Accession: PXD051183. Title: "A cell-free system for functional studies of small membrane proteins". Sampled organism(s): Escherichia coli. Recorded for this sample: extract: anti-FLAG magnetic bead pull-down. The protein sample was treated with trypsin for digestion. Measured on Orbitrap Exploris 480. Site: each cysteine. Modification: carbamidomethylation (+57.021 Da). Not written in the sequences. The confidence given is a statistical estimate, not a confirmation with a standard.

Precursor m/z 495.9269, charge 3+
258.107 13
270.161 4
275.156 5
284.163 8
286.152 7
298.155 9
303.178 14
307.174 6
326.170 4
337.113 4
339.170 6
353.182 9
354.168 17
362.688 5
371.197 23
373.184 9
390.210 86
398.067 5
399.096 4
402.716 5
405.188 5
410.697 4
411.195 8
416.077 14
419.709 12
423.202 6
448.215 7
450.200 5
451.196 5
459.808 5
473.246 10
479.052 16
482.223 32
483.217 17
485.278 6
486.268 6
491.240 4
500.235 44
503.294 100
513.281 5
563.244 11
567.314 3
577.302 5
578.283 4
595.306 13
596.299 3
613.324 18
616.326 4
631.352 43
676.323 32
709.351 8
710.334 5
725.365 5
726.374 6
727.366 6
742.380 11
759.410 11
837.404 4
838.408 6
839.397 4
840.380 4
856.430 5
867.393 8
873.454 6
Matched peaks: y_2 (303.178) | y_3 (390.210) | y_4 (503.294) | y_5 (631.352) | y_6 (759.410) | y_7 (873.454) | b_2 (258.107) | b_3 (371.197) | b_4 (500.235) | b_5 (613.324) | b_6 (727.366) | y_2-NH3 (286.152) | y_3-NH3 (373.184) | y_4-H2O (485.278) | y_4-NH3 (486.268) | y_5-H2O²⁺ (307.174) | y_6-NH3 (742.380) | y_7-NH3 (856.430) | b_3-H2O (353.182) | b_3-NH3 (354.168) | b_4-H2O (482.223) | b_5-H2O (595.306) | b_5-NH3 (596.299) | b_6-H2O (709.351) | b_6-NH3 (710.334) | b_7-H2O (837.404)
First choice: QELEINQQLSQR
Chance of being right: 0.99
Modified residues: none; Chemical formula: C61H104N20O23; Calculated monoisotopic mass: 1484.7583 Da; Error: +0.4 ppm; Backbone bonds with an ion: 9 of 11; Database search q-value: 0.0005; Taxon: Escherichia coli; Measured neutral mass: 1484.759 Da; Order taken from the database: Q1-E2, Q11-R12